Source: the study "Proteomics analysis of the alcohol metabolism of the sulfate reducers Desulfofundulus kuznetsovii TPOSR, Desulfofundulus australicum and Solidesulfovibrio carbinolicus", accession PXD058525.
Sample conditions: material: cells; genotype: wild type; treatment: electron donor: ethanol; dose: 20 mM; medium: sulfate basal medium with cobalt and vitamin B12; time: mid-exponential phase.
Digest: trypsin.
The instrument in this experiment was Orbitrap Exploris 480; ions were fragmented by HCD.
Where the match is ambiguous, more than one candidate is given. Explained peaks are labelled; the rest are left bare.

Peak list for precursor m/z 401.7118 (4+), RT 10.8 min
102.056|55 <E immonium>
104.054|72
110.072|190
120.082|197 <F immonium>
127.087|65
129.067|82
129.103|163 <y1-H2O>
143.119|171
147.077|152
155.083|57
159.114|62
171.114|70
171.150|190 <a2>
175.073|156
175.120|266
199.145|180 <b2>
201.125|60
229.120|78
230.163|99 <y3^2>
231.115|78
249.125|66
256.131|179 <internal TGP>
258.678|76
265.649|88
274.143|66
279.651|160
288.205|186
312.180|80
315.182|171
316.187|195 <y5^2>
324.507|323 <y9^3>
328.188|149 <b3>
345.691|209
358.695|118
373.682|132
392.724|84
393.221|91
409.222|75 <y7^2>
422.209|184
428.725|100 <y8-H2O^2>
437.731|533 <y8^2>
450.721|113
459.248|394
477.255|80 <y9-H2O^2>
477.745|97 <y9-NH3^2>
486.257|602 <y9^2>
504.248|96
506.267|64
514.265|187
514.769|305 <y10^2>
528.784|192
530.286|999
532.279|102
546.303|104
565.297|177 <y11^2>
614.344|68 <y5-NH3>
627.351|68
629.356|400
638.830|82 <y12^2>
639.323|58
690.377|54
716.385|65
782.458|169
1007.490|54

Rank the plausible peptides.
VVEFTGPGADGDRRK (prob. 0.99)

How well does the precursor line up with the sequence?
The m/z calculates to 401.7101, so the error is +4.2 ppm.

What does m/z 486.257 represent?
The peak at m/z 486.257 belongs to y9^2, i.e. the last 9 residues (PGADGDRRK), charge 2+.

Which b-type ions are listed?
b2 and b3.